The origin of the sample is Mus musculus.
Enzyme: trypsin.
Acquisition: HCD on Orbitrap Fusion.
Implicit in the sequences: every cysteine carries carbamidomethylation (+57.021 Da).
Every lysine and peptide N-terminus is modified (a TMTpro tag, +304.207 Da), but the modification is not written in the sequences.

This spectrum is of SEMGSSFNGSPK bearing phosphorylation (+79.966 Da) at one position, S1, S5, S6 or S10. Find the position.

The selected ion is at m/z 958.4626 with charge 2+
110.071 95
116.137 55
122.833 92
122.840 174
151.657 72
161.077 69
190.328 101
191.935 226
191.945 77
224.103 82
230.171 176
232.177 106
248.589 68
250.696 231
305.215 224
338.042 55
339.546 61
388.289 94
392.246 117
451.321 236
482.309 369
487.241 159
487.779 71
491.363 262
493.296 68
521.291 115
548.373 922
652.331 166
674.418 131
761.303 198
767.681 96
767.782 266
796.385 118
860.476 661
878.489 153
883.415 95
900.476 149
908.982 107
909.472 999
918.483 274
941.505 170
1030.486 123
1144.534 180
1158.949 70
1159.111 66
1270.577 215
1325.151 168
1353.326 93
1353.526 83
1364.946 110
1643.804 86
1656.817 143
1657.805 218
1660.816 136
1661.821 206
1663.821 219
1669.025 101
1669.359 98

Localized to S10: SEMGSSFNGS[Phospho]PK. Fits S10, not S6: b6 at 883.415, b7 at 1030.486 and b8 at 1144.534. What is seen for b5 at 796.385, b7 at 1030.486 and b8 at 1144.534 fits S10 and does not fit S5. Localization to S10 is in line with b3 at 652.331, b7 at 1030.486 and b8 at 1144.534; localization to S1 is not.

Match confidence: almost certain
What each peak is: parent-H3PO4^2+ = 909.472; y2 = 548.373; y1 = 451.321; whole tag = 305.215; b10-H3PO4 = 1270.577; b8 = 1144.534; b3 = 652.331; y4-H3PO4 = 674.418; b7 = 1030.486; b5 = 796.385; b1 = 392.246; b2 = 521.291; b6 = 883.415; a2 = 493.296